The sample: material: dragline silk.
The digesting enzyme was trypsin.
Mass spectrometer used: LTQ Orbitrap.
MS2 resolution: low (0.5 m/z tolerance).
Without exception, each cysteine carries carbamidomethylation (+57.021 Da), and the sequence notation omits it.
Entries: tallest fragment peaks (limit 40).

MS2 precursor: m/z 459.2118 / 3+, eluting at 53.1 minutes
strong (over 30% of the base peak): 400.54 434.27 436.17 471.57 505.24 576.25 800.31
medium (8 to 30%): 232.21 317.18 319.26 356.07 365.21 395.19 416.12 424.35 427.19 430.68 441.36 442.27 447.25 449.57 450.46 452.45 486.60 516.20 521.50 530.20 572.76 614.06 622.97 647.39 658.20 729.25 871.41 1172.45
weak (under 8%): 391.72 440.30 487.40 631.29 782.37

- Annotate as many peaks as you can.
  - 232.21: y2 +GR
- 319.26: y3 +S
- 434.27: y4 +D
- 505.24: y5 +A
- 576.25: y6 +A
- 647.39: y7 +A
- 395.19: y9(2+) +AA
- 430.68: y10(2+) +A
- 530.20: y13(2+) +GAA
- 631.29: y15(2+) +DS
- 317.18: b4
- 516.20: b7 +GAA
- 658.20: b9 +AA
- 729.25: b10 +A
- 365.21: b10(2+)
- 800.31: b11 +A
- 400.54: b11(2+)
- 871.41: b12 +A
- 436.17: b12(2+)
- 471.57: b13(2+) +A
- 572.76: b15(2+) +DS
- 416.12: y4-H2O
- 521.50: y13-H2O(2+)
- 782.37: b11-H2O
- 391.72: b11-H2O(2+)
- 356.07: b5-H2O or b10-H2O(2+)
- 427.19: b6-H2O or b12-H2O(2+)

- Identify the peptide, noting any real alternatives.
  GGDSGAAAAAAAADSGR, 99%

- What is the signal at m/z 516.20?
  That's b7 at m/z 516.20, in other words the first 7 residues (GGDSGAA), charge 1+.

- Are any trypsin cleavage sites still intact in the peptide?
  Missed sites: 0.

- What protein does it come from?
  Major ampullate spidroin 3B variant 3 (MaSp3B3, A0A8X6WIM3), residues 921 to 937.